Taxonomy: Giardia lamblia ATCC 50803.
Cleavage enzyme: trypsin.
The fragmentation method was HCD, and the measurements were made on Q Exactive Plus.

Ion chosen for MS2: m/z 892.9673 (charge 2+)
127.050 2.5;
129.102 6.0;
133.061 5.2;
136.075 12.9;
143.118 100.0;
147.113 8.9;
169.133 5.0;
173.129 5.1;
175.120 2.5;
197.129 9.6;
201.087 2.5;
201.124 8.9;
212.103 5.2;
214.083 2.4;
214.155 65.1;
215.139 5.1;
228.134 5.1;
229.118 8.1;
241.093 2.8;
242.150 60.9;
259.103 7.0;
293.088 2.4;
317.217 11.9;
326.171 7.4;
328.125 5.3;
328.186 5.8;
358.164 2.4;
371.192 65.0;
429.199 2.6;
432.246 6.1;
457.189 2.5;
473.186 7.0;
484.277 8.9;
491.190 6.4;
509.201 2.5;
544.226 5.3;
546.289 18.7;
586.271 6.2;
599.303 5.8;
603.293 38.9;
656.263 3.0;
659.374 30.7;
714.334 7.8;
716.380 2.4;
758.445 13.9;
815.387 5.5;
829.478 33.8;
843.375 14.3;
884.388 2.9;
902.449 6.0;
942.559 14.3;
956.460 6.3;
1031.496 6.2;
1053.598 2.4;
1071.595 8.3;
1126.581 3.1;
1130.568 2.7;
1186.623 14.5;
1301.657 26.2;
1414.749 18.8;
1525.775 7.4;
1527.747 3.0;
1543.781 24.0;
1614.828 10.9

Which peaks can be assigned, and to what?
m/z 129.10: y1-H2O
m/z 143.12: a1
m/z 147.11: y1
m/z 201.09: internal-AE
m/z 201.12: internal-LD-CO
m/z 214.16: a2
m/z 228.13: internal-LN
m/z 229.12: internal-LD
m/z 242.15: b2
m/z 317.22: y3
m/z 358.16: internal-ELD
m/z 371.19: b3
m/z 429.20: internal-AELD
m/z 432.25: y4
m/z 473.19: internal-ELDD
m/z 484.28: b4
m/z 546.29: y5
m/z 599.30: b5
m/z 659.37: y6
m/z 714.33: b6
m/z 758.45: y7
m/z 829.48: y8
m/z 843.38: b7
m/z 942.56: y9
m/z 956.46: b8
m/z 1053.60: y10-H2O
m/z 1071.60: y10
m/z 1186.62: y11
m/z 1301.66: y12
m/z 1414.75: y13
m/z 1525.78: y14-H2O
m/z 1543.78: y14
m/z 1614.83: y15

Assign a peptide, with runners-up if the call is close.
{"[Carbamidomethyl]-IAELDDEIAVLNDGLK": "85%", "other": "15%"}